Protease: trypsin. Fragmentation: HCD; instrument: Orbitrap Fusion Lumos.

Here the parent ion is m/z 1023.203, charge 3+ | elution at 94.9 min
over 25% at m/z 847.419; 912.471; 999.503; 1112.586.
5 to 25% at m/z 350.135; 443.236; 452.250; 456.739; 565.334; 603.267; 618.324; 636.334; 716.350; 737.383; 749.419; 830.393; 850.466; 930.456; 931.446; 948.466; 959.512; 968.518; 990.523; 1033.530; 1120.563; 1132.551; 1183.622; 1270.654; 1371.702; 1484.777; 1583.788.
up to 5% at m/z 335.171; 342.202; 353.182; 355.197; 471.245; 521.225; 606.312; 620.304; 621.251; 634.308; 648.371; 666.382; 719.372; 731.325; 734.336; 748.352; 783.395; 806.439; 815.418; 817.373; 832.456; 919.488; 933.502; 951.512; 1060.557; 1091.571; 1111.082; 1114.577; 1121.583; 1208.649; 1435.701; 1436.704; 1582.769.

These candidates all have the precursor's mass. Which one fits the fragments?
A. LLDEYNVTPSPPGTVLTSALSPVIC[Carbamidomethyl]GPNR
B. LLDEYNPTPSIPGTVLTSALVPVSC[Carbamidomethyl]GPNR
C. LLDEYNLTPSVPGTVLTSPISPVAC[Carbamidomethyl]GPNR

Candidate A: LLDEYNVTPSPPGTVLTSALSPVIC[Carbamidomethyl]GPNR. Matched b and y ions by option: 23 for A, 6 for B and 6 for C.

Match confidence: 90%
Explained peaks: b3 at 342.202, int. PPGT at 353.182, int. PGTV at 355.197, y4 at 443.236, int. PPGTV at 452.250, y8^2+ at 456.739, b4 at 471.245, int. LDEY at 521.225, int. PPGTVL at 565.334, y5 at 603.267, a5 at 606.312, b5 at 634.308, y6 at 716.350, b6-NH3 at 731.325, b6 at 748.352, y7 at 815.418, b7-NH3 at 830.393, b7 at 847.419, y8 at 912.471, b8-H2O at 930.456, b8-NH3 at 931.446, b8 at 948.466, y19-H2O^2+ at 959.512, y19^2+ at 968.518, y9 at 999.503, y21^2+ at 1060.557, y22^2+ at 1111.082, y10 at 1112.586, b10 at 1132.551, y11 at 1183.622, y12 at 1270.654, y13 at 1371.702, y14 at 1484.777, b15 at 1583.788